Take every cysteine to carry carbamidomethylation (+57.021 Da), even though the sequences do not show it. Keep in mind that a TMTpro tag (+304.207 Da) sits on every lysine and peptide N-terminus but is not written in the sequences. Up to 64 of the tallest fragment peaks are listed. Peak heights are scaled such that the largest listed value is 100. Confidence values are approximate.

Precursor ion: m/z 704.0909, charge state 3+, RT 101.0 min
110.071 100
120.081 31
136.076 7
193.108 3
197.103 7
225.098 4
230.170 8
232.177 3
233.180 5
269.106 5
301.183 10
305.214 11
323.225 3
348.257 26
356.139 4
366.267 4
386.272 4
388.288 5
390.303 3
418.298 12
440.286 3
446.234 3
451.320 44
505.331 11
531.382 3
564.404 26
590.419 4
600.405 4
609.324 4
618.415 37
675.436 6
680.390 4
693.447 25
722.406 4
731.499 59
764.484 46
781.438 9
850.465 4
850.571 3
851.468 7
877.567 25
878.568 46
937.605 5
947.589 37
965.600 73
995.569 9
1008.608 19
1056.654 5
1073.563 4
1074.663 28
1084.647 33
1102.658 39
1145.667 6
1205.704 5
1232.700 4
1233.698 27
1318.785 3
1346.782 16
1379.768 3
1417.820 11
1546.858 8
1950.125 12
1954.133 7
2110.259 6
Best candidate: LSLIFSHMLAEIK, tentative; or LSLIFSHMLAELK, tentative
Peaks accounted for, assuming the first:
Imm-H: 110.071
Imm-F: 120.081
int. SH-CO: 197.103
int. SH: 225.098
int. HM: 269.106
intact tag: 305.214
int. SHM: 356.139
a1: 390.303
b1: 418.298
y1: 451.320
b2: 505.331
y2: 564.404
a3: 590.419
b3-H2O: 600.405
b3: 618.415
y3-H2O: 675.436
y3: 693.447
b4: 731.499
y4: 764.484
a5: 850.571
y5: 877.567
b5: 878.568
a6: 937.605
b6-H2O: 947.589
b6: 965.600
y6: 1008.608
a7: 1074.663
b7-H2O: 1084.647
b7: 1102.658
y7: 1145.667
a8: 1205.704
y8: 1232.700
b8: 1233.698
a9: 1318.785
b9: 1346.782
y9: 1379.768
b10: 1417.820
b11: 1546.858
prec: 2110.259

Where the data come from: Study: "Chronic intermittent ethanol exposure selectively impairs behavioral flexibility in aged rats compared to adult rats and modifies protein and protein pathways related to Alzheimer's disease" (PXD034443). The sample under study is from Rattus norvegicus. Digestion protease: trypsin. Note that the instrument was Q Exactive HF.